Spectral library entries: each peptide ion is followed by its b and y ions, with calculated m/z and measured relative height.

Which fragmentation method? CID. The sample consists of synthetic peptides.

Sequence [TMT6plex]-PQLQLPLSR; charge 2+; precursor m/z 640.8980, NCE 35
ion at 262.151, 2 y(2);
ion at 375.235, 1 y(3);
ion at 455.282, 45 b(2);
ion at 472.288, 34 y(4);
ion at 568.366, 27 b(3);
ion at 585.372, 21 y(5);
ion at 696.424, 75 b(4);
ion at 713.430, 24 y(6);
ion at 809.508, 100 b(5);
ion at 826.515, 22 y(7);
ion at 906.561, 2 b(6);
ion at 954.573, 9 y(8);
ion at 1019.645, 18 b(7);
ion at 1106.677, 22 b(8)

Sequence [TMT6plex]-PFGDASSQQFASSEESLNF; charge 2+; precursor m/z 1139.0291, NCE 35
ion at 393.213, 2 y(3);
ion at 474.291, 14 b(2);
ion at 480.245, 5 y(4);
ion at 531.313, 3 b(3);
ion at 609.288, 6 y(5);
ion at 646.340, 16 b(4);
ion at 717.377, 29 b(5);
ion at 738.330, 11 y(6);
ion at 804.409, 38 b(6);
ion at 825.362, 24 y(7);
ion at 891.441, 29 b(7);
ion at 912.395, 25 y(8);
ion at 983.432, 20 y(9);
ion at 1019.500, 41 b(8);
ion at 1130.500, 3 y(10);
ion at 1147.558, 39 b(9);
ion at 1258.559, 17 y(11);
ion at 1294.627, 63 b(10);
ion at 1365.664, 100 b(11);
ion at 1386.617, 8 y(12);
ion at 1452.696, 46 b(12);
ion at 1473.649, 9 y(13);
ion at 1539.728, 15 b(13);
ion at 1560.681, 7 y(14);
ion at 1631.718, 2 y(15);
ion at 1668.770, 12 b(14);
ion at 1797.813, 11 b(15);
ion at 1803.767, 2 y(17);
ion at 1884.845, 3 b(16);
ion at 1997.929, 6 b(17)

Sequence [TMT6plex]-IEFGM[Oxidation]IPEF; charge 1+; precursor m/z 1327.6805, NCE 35
ion at 472.297, 8 b(2);
ion at 619.365, 10 b(3);
ion at 676.387, 13 b(4);
ion at 823.422, 55 b(5);
ion at 936.506, 100 b(6);
ion at 1033.559, 2 b(7);
ion at 1162.602, 29 b(8)

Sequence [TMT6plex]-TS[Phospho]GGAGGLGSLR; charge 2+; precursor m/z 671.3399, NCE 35
ion at 288.203, 3 y(2);
ion at 330.195, 1 y(7)(2+);
ion at 331.218, 8 b(1);
ion at 375.235, 3 y(3);
ion at 432.257, 8 y(4);
ion at 498.216, 15 b(2);
ion at 545.341, 5 y(5);
ion at 555.238, 3 b(3);
ion at 602.362, 10 y(6);
ion at 612.259, 11 b(4);
ion at 659.383, 14 y(7);
ion at 683.296, 10 b(5);
ion at 730.421, 8 y(8);
ion at 740.318, 7 b(6);
ion at 787.442, 10 y(9);
ion at 797.339, 6 b(7);
ion at 844.464, 100 y(10);
ion at 910.423, 7 b(8);
ion at 967.445, 4 b(9);
ion at 1011.462, 3 y(11);
ion at 1054.477, 2 b(10);
ion at 1167.561, 2 b(11)

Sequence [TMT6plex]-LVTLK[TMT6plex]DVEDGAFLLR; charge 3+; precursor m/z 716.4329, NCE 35
ion at 343.254, 7 b(1);
ion at 401.287, 1 y(3);
ion at 442.323, 5 b(2);
ion at 507.360, 5 b(5)(2+);
ion at 543.370, 3 b(3);
ion at 548.355, 2 y(4);
ion at 564.873, 43 b(6)(2+);
ion at 614.407, 12 b(7)(2+);
ion at 619.393, 1 y(5);
ion at 656.454, 2 b(4);
ion at 676.414, 65 y(6);
ion at 678.929, 27 b(8)(2+);
ion at 736.442, 100 b(9)(2+);
ion at 746.422, 5 y(11)(2+);
ion at 764.953, 4 b(10)(2+);
ion at 791.441, 16 y(7);
ion at 800.472, 13 b(11)(2+);
ion at 802.964, 2 y(12)(2+);
ion at 853.488, 11 y(13)(2+);
ion at 874.006, 21 b(12)(2+);
ion at 903.022, 19 y(14)(2+);
ion at 920.484, 7 y(8);
ion at 930.548, 16 b(13)(2+);
ion at 987.090, 7 b(14)(2+);
ion at 1019.552, 18 y(9);
ion at 1128.739, 1 b(6);
ion at 1134.579, 3 y(10)

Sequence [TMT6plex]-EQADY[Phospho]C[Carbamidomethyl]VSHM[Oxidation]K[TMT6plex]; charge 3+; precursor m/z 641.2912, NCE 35
ion at 330.689, 23 y(3)(2+);
ion at 359.213, 15 b(1);
ion at 374.205, 20 y(4)(2+);
ion at 376.276, 56 y(1);
ion at 423.739, 5 y(5)(2+);
ion at 487.271, 10 b(2);
ion at 503.754, 5 y(6)(2+);
ion at 523.311, 35 y(2);
ion at 558.308, 12 b(3);
ion at 625.269, 100 y(7)(2+);
ion at 660.370, 23 y(3);
ion at 673.335, 57 b(4);
ion at 682.783, 15 y(8)(2+);
ion at 700.281, 30 b(9)(2+);
ion at 718.301, 5 y(9)(2+);
ion at 747.402, 16 y(4);
ion at 773.799, 38 b(10)(2+);
ion at 782.330, 16 y(10)(2+);
ion at 846.471, 2 y(5);
ion at 916.365, 10 b(5);
ion at 1006.501, 6 y(6);
ion at 1076.396, 12 b(6);
ion at 1175.464, 22 b(7);
ion at 1262.496, 7 b(8)

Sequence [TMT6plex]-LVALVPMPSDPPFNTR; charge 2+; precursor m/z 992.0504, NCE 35
ion at 343.254, 2 b(1);
ion at 442.323, 5 b(2);
ion at 513.360, 9 b(3);
ion at 626.444, 23 b(4);
ion at 725.512, 47 b(5);
ion at 731.383, 100 y(6);
ion at 933.442, 1 y(8);
ion at 953.606, 5 b(7);
ion at 1030.495, 2 y(9);
ion at 1252.717, 42 b(10);
ion at 1258.589, 24 y(11);
ion at 1357.657, 3 y(12);
ion at 1541.778, 1 y(14)

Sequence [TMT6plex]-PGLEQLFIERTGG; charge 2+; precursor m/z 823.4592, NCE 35
ion at 316.672, 2 y(6)(2+);
ion at 327.223, 1 b(1);
ion at 384.244, 24 b(2);
ion at 390.210, 37 y(4);
ion at 446.748, 1 y(8)(2+);
ion at 497.328, 28 b(3);
ion at 519.252, 12 y(5);
ion at 626.371, 65 b(4);
ion at 631.841, 2 y(11)(2+);
ion at 632.336, 22 y(6);
ion at 660.351, 2 y(12)(2+);
ion at 706.909, 100 b(10)(2+);
ion at 754.430, 59 b(5);
ion at 757.432, 18 b(11)(2+);
ion at 779.405, 42 y(7);
ion at 785.943, 16 b(12)(2+);
ion at 867.514, 65 b(6);
ion at 892.489, 24 y(8);
ion at 1014.582, 71 b(7);
ion at 1020.547, 53 y(9);
ion at 1127.666, 45 b(8);
ion at 1149.590, 39 y(10);
ion at 1256.709, 41 b(9);
ion at 1262.674, 11 y(11);
ion at 1319.695, 23 y(12)

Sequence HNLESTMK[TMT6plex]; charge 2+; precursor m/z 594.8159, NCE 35
ion at 252.109, 60 b(2);
ion at 348.202, 13 y(4)(2+);
ion at 365.193, 27 b(3);
ion at 376.276, 47 y(1);
ion at 494.236, 53 b(4);
ion at 507.316, 47 y(2);
ion at 526.286, 13 y(7)(2+);
ion at 608.364, 33 y(3);
ion at 695.396, 87 y(4);
ion at 813.356, 13 b(7);
ion at 824.439, 73 y(5);
ion at 937.523, 100 y(6);
ion at 1051.566, 33 y(7)

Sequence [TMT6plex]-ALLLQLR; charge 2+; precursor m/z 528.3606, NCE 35
ion at 175.119, 23 y(1);
ion at 288.203, 5 y(2);
ion at 301.207, 32 b(1);
ion at 414.291, 90 b(2);
ion at 416.262, 7 y(3);
ion at 640.460, 62 b(4);
ion at 642.430, 29 y(5);
ion at 755.514, 47 y(6);
ion at 768.518, 100 b(5);
ion at 881.602, 35 b(6)

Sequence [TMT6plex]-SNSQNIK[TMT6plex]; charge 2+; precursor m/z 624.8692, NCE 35
ion at 317.202, 22 b(1);
ion at 366.234, 1 y(4)(2+);
ion at 376.276, 100 y(1);
ion at 409.750, 4 y(5)(2+);
ion at 431.245, 26 b(2);
ion at 466.772, 10 y(6)(2+);
ion at 489.360, 36 y(2);
ion at 518.277, 21 b(3);
ion at 603.403, 70 y(3);
ion at 646.336, 29 b(4);
ion at 731.461, 19 y(4);
ion at 760.379, 63 b(5);
ion at 818.493, 43 y(5);
ion at 873.463, 66 b(6);
ion at 932.536, 36 y(6)

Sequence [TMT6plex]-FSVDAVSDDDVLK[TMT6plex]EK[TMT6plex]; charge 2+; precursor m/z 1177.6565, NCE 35
ion at 376.276, 42 y(1);
ion at 377.239, 25 b(1);
ion at 464.271, 8 b(2);
ion at 505.318, 17 y(2);
ion at 563.339, 8 b(3);
ion at 652.895, 17 y(7)(2+);
ion at 678.366, 100 b(4);
ion at 710.408, 8 y(8)(2+);
ion at 749.403, 33 b(5);
ion at 753.924, 17 y(9)(2+);
ion at 803.459, 25 y(10)(2+);
ion at 838.977, 83 y(11)(2+);
ion at 848.472, 42 b(6);
ion at 862.576, 42 y(3);
ion at 896.491, 17 y(12)(2+);
ion at 925.501, 25 b(13)(2+);
ion at 935.504, 17 b(7);
ion at 946.025, 17 y(13)(2+);
ion at 975.660, 75 y(4);
ion at 990.022, 92 b(14)(2+);
ion at 1050.531, 83 b(8);
ion at 1074.729, 83 y(5);
ion at 1165.557, 42 b(9);
ion at 1189.756, 75 y(6);
ion at 1280.584, 83 b(10);
ion at 1304.783, 92 y(7);
ion at 1379.653, 33 b(11);
ion at 1419.810, 25 y(8);
ion at 1492.737, 25 b(12);
ion at 1506.842, 75 y(9);
ion at 1605.910, 25 y(10);
ion at 1676.947, 83 y(11);
ion at 1791.974, 17 y(12);
ion at 1849.995, 17 b(13);
ion at 1978.074, 50 y(14);
ion at 1979.037, 33 b(14)